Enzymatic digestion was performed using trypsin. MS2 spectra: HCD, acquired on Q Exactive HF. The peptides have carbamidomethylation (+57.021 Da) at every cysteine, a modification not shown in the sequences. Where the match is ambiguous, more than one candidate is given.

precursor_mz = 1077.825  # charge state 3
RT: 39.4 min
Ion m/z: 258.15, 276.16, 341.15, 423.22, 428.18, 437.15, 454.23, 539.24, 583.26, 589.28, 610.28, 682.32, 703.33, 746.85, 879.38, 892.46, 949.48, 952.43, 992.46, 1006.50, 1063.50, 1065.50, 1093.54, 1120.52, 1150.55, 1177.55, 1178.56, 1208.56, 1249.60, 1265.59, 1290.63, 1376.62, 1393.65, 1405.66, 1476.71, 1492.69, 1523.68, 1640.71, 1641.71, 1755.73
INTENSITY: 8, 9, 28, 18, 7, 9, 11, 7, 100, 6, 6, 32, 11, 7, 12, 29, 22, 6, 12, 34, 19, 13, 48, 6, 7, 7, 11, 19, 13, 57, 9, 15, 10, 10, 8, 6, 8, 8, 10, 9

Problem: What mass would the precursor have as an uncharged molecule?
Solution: A neutral mass of 3230.453 Da follows from (m/z − 1.00728) × 3.

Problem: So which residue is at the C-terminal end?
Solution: K, that is, lysine.

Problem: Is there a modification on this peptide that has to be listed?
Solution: None.

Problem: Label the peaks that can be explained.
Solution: 258.15: y2-H2O, 276.16: y2, 341.15: PNE internal, 423.22: y3, 428.18: SPNE internal, 437.15: CFE internal, 454.23: PNEL internal, 583.26: y4, 682.32: y5, 892.46: y7, 949.48: y8, 1006.50: y9, 1093.54: y10, 1178.56: b11, 1208.56: y11, 1249.60: b12, 1265.59: y12, 1376.62: y13-NH3, 1393.65: y13, 1640.71: y15, 1641.71: y15 13C, 1755.73: y16

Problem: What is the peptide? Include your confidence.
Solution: VSPNELCAGHLAGGIDSCQGDSGGPLVCFEK [very high]

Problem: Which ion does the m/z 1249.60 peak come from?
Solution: The peak at m/z 1249.60 is the ion b12, which here means the first 12 residues (VSPNELCAGHLA), charge 1+.